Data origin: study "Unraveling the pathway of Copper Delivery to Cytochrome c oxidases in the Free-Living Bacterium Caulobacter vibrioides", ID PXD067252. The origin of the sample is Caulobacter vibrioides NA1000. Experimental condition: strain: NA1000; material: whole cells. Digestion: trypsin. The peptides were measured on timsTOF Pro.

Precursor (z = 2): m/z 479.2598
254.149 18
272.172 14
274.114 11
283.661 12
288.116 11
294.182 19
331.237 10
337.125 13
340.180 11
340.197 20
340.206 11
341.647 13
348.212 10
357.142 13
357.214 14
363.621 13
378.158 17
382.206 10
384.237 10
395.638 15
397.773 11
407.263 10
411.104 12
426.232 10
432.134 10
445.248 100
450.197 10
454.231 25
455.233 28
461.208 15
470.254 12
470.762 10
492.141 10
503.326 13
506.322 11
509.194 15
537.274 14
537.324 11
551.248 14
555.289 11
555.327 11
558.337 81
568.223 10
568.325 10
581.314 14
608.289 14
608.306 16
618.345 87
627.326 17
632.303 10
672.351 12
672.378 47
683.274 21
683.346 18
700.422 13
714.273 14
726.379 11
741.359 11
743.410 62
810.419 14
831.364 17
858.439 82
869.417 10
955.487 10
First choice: VDANLAAQR (prob. 99%)
Formula: C39H68N14O14; Calculated monoisotopic mass: 956.5039 Da; Bond coverage: 5 of 8; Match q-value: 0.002; Protein: Non-motile and phage-resistance protein (pleC, P37894); Location: 77-85; Taxon: Caulobacter vibrioides; Precursor neutral mass: 956.505 Da; Order taken from the database: A6-R9
Fragment ions: 445.248 is y4+; 858.439 is y8+; 558.337 is y5+; 743.410 is y7+; 672.378 is y6+; 470.254 is prec-H2O++; 726.379 is y7-NH3+